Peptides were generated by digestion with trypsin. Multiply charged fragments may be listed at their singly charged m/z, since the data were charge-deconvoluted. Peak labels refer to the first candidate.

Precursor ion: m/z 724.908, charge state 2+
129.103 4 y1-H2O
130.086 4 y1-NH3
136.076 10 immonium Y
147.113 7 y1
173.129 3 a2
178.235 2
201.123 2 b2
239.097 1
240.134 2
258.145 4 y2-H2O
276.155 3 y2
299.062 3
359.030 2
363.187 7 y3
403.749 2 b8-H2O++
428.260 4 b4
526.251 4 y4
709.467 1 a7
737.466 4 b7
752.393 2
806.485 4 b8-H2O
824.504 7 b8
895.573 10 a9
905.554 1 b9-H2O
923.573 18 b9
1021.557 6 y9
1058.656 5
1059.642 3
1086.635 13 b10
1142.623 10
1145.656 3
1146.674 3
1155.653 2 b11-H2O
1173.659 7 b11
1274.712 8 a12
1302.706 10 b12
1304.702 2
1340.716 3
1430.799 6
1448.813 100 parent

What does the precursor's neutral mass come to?
Take the m/z, subtract 1.00728, multiply what remains by 2, and you get 1447.801 Da.

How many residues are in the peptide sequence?
Number of residues: 13.

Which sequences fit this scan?
1) SIARPLVSVYSEK: confident, 99%

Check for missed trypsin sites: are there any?
None.

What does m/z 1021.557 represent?
The m/z 1021.557 peak is y9, meaning the last 9 residues (PLVSVYSEK), charge 1+.